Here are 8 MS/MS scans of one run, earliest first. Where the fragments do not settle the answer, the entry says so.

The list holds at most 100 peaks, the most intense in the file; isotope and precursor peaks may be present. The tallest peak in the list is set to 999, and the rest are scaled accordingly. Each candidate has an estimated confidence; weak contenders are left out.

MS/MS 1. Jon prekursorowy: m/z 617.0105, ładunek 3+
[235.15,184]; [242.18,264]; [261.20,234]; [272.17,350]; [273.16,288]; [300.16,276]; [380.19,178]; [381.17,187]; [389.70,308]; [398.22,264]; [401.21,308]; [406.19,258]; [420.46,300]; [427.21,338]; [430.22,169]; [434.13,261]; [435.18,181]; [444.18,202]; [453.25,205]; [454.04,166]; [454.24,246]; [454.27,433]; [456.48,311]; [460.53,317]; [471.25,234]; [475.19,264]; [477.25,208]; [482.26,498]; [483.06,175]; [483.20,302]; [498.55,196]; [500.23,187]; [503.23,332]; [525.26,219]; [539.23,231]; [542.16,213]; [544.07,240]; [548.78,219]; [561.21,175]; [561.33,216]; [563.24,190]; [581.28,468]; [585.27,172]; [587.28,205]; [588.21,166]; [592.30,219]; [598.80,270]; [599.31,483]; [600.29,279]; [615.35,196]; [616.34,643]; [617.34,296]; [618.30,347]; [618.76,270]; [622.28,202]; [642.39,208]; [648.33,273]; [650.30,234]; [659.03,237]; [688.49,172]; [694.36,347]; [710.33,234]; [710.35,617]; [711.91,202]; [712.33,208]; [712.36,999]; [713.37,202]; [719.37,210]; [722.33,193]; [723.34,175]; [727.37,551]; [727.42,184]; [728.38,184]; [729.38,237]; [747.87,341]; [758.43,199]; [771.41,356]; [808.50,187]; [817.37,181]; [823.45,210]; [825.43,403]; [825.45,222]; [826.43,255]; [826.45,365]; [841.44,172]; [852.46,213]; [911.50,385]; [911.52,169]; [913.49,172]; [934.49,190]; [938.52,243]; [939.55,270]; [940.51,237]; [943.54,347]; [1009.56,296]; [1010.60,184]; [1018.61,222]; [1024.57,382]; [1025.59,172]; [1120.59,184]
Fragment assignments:
454.27	y3
712.36	y5
825.45	y6
938.52	y7
1009.56	y8
242.18	b2
599.31	b6
300.16	b6++
727.37	b7
911.50	b9
1024.57	b10
694.36	y5-H2O
852.46	y15-NH3++
710.35	b7-NH3
713.37	y5 isotope
728.38	b7 isotope
Leading candidate: KLDAGNQLALIEELH[+57.0215]K [more likely than not, 70%]; alternatively something else [less likely, 30%]

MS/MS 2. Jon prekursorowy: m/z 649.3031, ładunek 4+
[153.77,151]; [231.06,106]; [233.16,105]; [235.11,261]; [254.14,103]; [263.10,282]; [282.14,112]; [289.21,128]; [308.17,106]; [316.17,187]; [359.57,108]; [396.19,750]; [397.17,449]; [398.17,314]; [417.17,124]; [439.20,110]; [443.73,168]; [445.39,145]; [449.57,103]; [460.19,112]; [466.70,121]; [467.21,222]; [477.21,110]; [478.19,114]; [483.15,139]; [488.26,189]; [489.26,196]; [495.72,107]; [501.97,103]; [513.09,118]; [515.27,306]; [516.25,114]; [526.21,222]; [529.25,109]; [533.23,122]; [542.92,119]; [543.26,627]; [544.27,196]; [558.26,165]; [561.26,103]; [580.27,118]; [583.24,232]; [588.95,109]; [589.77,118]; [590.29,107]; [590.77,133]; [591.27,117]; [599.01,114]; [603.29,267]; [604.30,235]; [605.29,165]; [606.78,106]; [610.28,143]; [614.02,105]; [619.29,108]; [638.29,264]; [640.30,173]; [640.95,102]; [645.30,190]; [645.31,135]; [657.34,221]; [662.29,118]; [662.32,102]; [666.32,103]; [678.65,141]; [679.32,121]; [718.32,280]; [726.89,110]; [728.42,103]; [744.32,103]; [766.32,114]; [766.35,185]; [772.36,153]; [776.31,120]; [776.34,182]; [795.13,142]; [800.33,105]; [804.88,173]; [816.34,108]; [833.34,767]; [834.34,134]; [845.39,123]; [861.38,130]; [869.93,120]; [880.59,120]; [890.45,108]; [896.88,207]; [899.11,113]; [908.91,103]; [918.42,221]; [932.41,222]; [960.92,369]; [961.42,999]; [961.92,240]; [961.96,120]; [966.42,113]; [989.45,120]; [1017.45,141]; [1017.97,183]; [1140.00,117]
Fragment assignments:
488.26	y3
603.29	y4
718.32	y5
833.34	y6
417.17	y6++
932.41	y7
466.70	y7++
960.92	y16++
640.95	y16+++
1017.45	y17++
678.65	y17+++
561.26	b5
908.91	y15-NH3++
1140.00	y19-NH3++
282.14	b3-NH3
396.19	b4-H2O
397.17	b4-NH3
543.26	b5-H2O
657.34	b6-NH3
590.77	b11-H2O++
772.36	b14-H2O++
308.17	int. GHI
591.27	b11-H2O++ isotope
Leading candidate: QAVDFLSNEGHIYSTVDDDH[+57.0215]FK [less likely, 35%]; alternatively something else [more likely than not, 65%]

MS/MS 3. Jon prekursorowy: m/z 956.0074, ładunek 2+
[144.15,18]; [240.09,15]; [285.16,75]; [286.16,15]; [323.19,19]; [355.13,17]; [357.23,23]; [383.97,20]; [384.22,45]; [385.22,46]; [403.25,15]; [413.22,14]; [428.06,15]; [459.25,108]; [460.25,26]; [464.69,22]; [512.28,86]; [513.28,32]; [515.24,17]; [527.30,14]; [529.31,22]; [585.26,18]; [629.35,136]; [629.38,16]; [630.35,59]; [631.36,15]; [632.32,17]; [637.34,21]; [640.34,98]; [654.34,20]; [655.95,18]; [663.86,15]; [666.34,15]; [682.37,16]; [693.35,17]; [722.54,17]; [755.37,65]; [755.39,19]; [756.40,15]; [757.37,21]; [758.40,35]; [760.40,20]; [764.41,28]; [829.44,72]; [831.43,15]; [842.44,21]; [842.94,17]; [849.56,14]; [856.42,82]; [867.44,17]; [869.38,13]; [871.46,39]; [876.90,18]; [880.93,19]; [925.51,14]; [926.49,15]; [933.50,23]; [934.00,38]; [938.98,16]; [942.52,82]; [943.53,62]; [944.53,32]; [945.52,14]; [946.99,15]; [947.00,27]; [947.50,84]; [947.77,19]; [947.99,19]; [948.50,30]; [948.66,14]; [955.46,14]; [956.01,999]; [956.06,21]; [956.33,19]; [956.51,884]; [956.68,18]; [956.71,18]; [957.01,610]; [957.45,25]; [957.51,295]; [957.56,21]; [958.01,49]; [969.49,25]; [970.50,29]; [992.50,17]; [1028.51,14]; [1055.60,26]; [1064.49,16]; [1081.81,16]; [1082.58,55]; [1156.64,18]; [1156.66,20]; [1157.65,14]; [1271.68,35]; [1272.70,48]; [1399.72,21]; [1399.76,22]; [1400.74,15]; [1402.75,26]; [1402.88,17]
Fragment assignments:
459.25	y3
629.35	y5
758.40	y6
829.44	y7
942.52	y8
1055.60	y9
1156.64	y10
1271.68	y11
1399.72	y12
764.41	y13++
842.44	y15++
285.16	b3
384.22	b4
512.28	b5
640.34	b6
755.37	b7
856.42	b8
969.49	b9
1082.58	b10
755.39	y13-H2O++
947.00	p-H2O++
947.50	p-NH3++
956.01	p++
413.22	int. GVQQ
286.16	b3 isotope
460.25	y3 isotope
513.28	b5 isotope
630.35	y5 isotope
631.36	y5 2nd isotope
842.94	y15++ isotope
947.99	p-NH3++ isotope
948.50	p-NH3++ 2nd isotope
956.51	p++ isotope
957.01	p++ 2nd isotope
957.51	p++ 3rd isotope
970.50	b9 isotope
1157.65	y10 isotope
Leading candidate: [+57.0215]-IGGVQQDTILAEGLHFR [more likely than not, 75%]; alternatively something else [less likely, 25%]

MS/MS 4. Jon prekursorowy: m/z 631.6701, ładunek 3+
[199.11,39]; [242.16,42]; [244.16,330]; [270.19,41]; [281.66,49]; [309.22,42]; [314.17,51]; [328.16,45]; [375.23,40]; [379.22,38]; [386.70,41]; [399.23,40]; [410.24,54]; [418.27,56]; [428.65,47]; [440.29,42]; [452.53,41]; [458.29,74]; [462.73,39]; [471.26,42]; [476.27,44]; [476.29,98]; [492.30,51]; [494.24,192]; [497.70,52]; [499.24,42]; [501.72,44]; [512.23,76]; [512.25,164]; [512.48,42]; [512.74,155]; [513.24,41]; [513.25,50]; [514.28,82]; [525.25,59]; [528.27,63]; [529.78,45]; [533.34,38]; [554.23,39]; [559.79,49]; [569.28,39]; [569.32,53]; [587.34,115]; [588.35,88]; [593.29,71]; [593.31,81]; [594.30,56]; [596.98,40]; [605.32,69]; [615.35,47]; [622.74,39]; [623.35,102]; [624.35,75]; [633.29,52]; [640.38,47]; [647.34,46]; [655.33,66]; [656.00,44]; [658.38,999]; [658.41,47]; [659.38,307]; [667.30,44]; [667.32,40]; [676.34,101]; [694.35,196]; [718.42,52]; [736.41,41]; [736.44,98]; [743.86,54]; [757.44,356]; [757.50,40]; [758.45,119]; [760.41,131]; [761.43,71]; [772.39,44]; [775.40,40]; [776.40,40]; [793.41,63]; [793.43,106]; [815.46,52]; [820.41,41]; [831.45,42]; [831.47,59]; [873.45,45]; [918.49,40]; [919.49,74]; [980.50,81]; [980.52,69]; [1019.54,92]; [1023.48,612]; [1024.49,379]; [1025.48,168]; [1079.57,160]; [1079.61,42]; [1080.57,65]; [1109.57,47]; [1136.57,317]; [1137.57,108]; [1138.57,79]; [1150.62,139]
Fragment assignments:
244.16	y2
458.29	y4
587.34	y5
658.38	y6
757.44	y7
379.22	y7++
494.24	b4
593.31	b5
694.35	b6
793.43	b7
1023.48	b9
512.25	b9++
1136.57	b10
440.29	y4-H2O
569.32	y5-H2O
640.38	y6-H2O
760.41	y14-NH3++
676.34	b6-H2O
775.40	b7-H2O
559.79	b10-H2O++
199.11	int. TP
399.23	int. DLVA
659.38	y6 isotope
758.45	y7 isotope
776.40	b7-H2O isotope
1137.57	b10 isotope
1138.57	b10 2nd isotope
Leading candidate: [+57.0215]-GLEHVTVDDLVAEITPK [about even, 50%]; alternatively GLEH[+57.0215]VTVDDLVAEITPK [less likely, 20%]; alternatively something else [less likely, 30%]

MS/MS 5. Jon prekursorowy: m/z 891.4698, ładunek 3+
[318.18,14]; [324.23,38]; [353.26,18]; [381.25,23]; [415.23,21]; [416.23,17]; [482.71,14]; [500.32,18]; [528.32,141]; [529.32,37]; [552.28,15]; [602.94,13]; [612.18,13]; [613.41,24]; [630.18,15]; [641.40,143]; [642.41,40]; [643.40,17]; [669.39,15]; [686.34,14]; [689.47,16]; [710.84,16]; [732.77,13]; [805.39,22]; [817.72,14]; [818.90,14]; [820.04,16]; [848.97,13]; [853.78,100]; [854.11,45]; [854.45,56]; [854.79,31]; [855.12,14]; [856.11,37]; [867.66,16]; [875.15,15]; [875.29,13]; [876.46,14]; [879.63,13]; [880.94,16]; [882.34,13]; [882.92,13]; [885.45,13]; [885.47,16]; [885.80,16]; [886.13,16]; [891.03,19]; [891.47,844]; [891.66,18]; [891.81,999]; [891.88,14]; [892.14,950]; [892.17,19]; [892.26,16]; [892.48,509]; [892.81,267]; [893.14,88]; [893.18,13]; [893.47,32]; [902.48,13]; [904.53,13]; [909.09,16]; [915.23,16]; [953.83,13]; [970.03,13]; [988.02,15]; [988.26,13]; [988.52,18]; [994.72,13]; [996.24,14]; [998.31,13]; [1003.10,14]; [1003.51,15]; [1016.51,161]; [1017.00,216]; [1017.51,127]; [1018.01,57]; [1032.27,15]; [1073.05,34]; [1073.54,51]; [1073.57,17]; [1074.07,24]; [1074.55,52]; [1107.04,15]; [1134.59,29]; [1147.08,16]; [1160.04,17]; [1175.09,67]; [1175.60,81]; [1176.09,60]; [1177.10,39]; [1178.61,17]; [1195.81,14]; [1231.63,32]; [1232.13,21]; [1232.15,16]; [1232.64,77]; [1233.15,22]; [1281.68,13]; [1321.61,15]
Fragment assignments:
318.18	y3
882.92	y16++
1016.51	y19++
1073.05	y20++
1175.09	y22++
1231.63	y23++
853.78	y24+++
324.23	b3
381.25	b4
528.32	b5
641.40	b6
1134.59	b21++
353.26	a4
500.32	a5
613.41	a6
885.47	p-H2O+++
891.47	p+++
415.23	int. PIGF
529.32	b5 isotope
642.41	b6 isotope
854.11	y24+++ isotope
854.45	y24+++ 2nd isotope
854.79	y24+++ 3rd isotope
885.80	p-H2O+++ isotope
886.13	p-H2O+++ 2nd isotope
891.81	p+++ isotope
892.14	p+++ 2nd isotope
892.48	p+++ 3rd isotope
1017.00	y19++ isotope
1017.51	y19++ 2nd isotope
1018.01	y19++ 3rd isotope
1073.54	y20++ isotope
1232.13	y23++ isotope
Leading candidate: IPIGFIPLGETSSLSH[+57.0215]TLFAESGNK [less likely, 30%]; alternatively IPIGFIPLGE[+57.0215]TSSLSHTLFAESGNK [less likely, 5%]; alternatively something else [more likely than not, 65%]

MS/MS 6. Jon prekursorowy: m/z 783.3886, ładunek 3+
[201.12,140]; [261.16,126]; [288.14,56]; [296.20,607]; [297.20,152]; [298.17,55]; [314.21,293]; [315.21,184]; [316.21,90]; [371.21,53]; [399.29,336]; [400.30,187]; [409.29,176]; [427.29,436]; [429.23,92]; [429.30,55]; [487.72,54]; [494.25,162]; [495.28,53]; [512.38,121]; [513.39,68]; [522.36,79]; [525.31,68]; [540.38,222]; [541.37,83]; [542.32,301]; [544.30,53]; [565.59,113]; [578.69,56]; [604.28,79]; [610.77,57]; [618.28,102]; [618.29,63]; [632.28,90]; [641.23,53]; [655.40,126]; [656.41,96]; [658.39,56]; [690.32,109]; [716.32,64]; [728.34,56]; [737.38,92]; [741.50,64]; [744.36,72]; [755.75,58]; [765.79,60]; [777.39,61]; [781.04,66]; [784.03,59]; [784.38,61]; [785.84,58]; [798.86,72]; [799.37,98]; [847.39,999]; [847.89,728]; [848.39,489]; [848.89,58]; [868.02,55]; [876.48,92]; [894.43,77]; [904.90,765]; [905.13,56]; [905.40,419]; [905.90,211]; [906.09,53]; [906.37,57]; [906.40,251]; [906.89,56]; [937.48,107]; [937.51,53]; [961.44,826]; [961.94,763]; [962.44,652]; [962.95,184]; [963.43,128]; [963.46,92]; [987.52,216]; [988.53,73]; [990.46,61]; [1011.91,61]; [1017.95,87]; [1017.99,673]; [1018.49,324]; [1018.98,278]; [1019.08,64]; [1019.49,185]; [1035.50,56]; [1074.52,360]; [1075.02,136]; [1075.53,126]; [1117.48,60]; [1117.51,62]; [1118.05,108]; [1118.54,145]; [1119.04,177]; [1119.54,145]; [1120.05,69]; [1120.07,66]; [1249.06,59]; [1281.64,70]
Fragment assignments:
990.46	y7
798.86	y13++
847.39	y14++
904.90	y15++
961.44	y16++
1017.99	y17++
1074.52	y18++
1118.05	y19++
201.12	b2
314.21	b3
427.29	b4
540.38	b5
655.40	b6
296.20	b3-H2O
409.29	b4-H2O
522.36	b5-H2O
512.38	a5
777.39	p-H2O+++
297.20	b3-H2O isotope
513.39	a5 isotope
541.37	b5 isotope
656.41	b6 isotope
799.37	y13++ isotope
847.89	y14++ isotope
848.39	y14++ 2nd isotope
905.40	y15++ isotope
905.90	y15++ 2nd isotope
906.40	y15++ 3rd isotope
961.94	y16++ isotope
962.44	y16++ 2nd isotope
962.95	y16++ 3rd isotope
1018.49	y17++ isotope
1075.02	y18++ isotope
Leading candidate: ISLLLDPGSFVESDMFVEH[+57.0215]R [less likely, 20%]; alternatively ISLLLDPGSFVESDM[+57.0215]FVEHR [less likely, 10%]; alternatively something else [more likely than not, 70%]

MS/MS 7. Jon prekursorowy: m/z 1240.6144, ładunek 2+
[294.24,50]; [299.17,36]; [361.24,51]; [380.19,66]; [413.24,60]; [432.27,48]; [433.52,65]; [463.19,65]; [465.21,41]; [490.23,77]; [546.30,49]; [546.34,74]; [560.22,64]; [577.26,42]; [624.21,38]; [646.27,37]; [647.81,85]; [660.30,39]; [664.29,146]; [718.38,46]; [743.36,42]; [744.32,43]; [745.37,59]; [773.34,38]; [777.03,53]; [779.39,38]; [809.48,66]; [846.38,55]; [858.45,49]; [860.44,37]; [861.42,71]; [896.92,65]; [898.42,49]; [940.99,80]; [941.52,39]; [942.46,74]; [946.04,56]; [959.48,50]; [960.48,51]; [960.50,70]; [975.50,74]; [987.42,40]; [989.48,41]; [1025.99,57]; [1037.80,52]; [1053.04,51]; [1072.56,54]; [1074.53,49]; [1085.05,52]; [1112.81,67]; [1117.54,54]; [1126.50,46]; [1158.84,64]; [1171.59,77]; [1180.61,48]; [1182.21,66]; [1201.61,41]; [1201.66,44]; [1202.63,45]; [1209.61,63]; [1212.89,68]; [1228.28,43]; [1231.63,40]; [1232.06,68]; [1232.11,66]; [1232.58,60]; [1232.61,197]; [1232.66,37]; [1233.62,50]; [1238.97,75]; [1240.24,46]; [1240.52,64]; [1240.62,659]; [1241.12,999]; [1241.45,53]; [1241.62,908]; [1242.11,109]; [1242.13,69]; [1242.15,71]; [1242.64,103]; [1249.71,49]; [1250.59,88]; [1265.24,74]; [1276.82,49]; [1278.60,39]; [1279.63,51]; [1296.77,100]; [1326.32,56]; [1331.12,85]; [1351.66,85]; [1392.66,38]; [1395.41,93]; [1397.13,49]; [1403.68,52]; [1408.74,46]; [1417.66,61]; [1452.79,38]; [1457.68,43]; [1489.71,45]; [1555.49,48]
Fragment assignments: -
Leading candidate: not identified

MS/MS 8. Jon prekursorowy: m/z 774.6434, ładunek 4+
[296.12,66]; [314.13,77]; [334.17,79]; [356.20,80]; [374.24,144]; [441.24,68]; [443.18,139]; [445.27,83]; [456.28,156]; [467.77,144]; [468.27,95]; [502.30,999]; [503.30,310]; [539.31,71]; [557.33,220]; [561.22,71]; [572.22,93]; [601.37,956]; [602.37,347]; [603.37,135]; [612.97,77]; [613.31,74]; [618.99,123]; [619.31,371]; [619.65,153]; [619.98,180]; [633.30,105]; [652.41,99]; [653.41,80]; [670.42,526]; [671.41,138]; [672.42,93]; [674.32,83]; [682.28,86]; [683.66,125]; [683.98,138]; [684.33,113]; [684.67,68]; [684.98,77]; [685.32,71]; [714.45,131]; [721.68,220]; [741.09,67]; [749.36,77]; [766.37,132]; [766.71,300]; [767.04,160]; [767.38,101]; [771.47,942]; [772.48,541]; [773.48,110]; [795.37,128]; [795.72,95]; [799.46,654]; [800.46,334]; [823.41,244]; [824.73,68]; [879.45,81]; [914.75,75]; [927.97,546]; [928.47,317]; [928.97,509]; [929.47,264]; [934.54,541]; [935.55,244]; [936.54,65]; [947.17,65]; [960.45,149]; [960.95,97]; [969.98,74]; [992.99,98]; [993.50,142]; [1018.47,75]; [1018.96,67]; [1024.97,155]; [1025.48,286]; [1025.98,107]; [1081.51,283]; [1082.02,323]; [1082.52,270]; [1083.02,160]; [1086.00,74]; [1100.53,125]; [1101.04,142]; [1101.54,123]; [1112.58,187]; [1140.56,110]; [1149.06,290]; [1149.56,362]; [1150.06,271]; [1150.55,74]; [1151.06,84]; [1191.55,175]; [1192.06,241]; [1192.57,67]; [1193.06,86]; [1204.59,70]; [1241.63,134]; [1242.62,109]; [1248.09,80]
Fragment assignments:
374.24	y3
445.27	y4
502.30	y5
601.37	y6
714.45	y7
771.47	y8
934.54	y9
467.77	y9++
749.36	y14++
879.45	y16++
927.97	y17++
1100.53	y20++
1149.06	y21++
456.28	b4
557.33	b5
670.42	b6
799.46	b7
1112.58	b10
1241.63	b11
1024.97	b18++
1081.51	b19++
1191.55	b21++
1248.09	b22++
539.31	b5-H2O
652.41	b6-H2O
334.17	int. LYG
356.20	int. GANL
443.18	int. EPSE
468.27	y9++ isotope
503.30	y5 isotope
602.37	y6 isotope
603.37	y6 2nd isotope
653.41	b6-H2O isotope
671.41	b6 isotope
672.42	b6 2nd isotope
772.48	y8 isotope
773.48	y8 2nd isotope
800.46	b7 isotope
928.47	y17++ isotope
928.97	y17++ 2nd isotope
929.47	y17++ 3rd isotope
935.55	y9 isotope
936.54	y9 2nd isotope
1025.48	b18++ isotope
1025.98	b18++ 2nd isotope
1082.02	b19++ isotope
1082.52	b19++ 2nd isotope
1083.02	b19++ 3rd isotope
1101.04	y20++ isotope
1101.54	y20++ 2nd isotope
1149.56	y21++ isotope
1150.06	y21++ 2nd isotope
1150.55	y21++ 3rd isotope
1192.06	b21++ isotope
Leading candidate: KLDVTIEPSEEPLFPADELYGIVGANLK and a calcium ion in place of two protons (+37.947 Da), position not fixed by the fragments [highly likely, 90%]
Species: Homo sapiens

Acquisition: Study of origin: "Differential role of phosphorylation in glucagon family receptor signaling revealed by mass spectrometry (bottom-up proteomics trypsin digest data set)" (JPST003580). Species of origin: Homo sapiens. FreeStyle 293-F lysates; anti-FLAG (or streptavidin) enrichment on AssayMap Bravo; reduction, alkylation, trypsin/Lys-C digest; nanoElute C18 80 min gradient on timsTOF Pro, DDA-PASEF and DIA-PASEF; Mascot search and Skyline quantification. Recorded for this sample: strain: FreeStyle 293-F; material: cells; treatment: biotinylated GCGR agonist; dose: 1 µM; time: 10 min. Proteolysis was carried out with trypsin.